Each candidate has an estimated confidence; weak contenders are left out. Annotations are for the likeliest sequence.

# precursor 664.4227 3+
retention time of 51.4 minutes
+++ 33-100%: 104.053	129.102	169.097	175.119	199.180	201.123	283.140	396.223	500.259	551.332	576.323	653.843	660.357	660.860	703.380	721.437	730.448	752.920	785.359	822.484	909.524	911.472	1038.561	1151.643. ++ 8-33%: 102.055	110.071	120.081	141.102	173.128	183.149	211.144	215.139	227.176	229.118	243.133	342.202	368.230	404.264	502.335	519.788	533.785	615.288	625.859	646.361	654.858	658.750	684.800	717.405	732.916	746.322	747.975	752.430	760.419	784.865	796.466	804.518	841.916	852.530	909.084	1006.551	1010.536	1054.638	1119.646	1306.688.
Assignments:
  102.055 E immonium
  175.119 y1
  658.750 precursor-NH3^3
  730.448 y6
  747.975 y13^2
  804.518 y14^2
  852.530 b15^2
  909.084 b16^2
Shortlist:
1) LNRLPVSIRIVLESLLR: probable, 90%
PTMs: none
Chemical formula: C90H163N27O23
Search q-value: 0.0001
Organism: Akkermansia muciniphila
Neutral mass: 1990.246 Da

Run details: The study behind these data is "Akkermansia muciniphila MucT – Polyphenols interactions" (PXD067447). The sample was taken from Akkermansia muciniphila ATCC BAA-835. Sample details: strain: MucT (ATCC BAA-835); material: cells; medium: basal medium; treatment: vehicle control; time: 12 h. enzyme=trypsin. Instrument and fragmentation method: Orbitrap Exploris 480, HCD.